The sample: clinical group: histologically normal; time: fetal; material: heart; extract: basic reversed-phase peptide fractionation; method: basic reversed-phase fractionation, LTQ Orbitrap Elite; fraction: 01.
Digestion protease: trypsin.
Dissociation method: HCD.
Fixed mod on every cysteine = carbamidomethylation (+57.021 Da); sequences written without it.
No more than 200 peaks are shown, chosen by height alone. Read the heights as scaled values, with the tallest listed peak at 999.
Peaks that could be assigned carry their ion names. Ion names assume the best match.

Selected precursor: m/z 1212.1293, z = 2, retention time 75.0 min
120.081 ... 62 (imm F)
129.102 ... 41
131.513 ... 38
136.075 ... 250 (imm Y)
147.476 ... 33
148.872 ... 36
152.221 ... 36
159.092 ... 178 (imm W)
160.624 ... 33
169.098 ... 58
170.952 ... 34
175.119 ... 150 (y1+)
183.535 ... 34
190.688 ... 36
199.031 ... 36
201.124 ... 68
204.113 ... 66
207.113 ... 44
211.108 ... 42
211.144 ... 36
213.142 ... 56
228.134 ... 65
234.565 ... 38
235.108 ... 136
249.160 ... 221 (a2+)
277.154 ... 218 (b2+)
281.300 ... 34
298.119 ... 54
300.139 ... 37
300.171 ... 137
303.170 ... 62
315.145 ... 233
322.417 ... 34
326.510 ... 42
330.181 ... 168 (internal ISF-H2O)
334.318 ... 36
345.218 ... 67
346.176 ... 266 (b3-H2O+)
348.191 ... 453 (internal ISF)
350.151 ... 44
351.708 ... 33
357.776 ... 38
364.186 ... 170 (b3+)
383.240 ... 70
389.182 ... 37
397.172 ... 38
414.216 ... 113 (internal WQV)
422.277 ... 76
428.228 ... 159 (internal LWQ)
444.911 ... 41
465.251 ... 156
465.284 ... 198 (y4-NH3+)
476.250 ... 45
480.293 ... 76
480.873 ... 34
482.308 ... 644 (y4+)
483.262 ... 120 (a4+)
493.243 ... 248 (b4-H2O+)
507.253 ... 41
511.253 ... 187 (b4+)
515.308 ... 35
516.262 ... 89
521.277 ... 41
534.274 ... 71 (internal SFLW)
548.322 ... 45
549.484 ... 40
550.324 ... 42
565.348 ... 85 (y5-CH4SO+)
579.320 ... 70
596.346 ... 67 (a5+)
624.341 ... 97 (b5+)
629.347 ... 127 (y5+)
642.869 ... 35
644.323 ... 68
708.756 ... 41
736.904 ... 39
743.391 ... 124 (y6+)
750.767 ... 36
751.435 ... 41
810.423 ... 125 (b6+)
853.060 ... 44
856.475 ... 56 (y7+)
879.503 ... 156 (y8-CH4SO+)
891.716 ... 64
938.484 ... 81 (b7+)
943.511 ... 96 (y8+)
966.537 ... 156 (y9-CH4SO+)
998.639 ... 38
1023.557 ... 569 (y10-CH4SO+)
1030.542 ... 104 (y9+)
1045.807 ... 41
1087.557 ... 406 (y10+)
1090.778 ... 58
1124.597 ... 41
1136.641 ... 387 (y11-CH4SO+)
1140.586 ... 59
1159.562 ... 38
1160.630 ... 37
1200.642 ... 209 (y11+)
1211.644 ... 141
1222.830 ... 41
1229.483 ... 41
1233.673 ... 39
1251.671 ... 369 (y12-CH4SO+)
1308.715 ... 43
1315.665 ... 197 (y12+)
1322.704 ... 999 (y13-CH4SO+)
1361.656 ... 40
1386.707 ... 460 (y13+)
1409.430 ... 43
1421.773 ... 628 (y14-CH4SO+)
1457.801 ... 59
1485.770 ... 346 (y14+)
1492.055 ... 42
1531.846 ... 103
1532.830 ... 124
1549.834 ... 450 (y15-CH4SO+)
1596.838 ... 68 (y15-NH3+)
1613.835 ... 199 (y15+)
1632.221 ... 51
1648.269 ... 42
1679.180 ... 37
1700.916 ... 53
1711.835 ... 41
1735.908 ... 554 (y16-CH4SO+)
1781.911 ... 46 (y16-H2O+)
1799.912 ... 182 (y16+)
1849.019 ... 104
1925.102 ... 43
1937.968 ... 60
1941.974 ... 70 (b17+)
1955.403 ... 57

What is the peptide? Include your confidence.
{"YISFLWQVADLGSSLNM[Oxidation]PPLR": 0.99}

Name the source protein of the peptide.
Ubiquitin carboxyl-terminal hydrolase 9X (USP9X, Q93008), residues 1017 to 1037.

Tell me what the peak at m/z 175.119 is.
For m/z 175.119, the assignment is y1+: the last residue (R), charge 1+.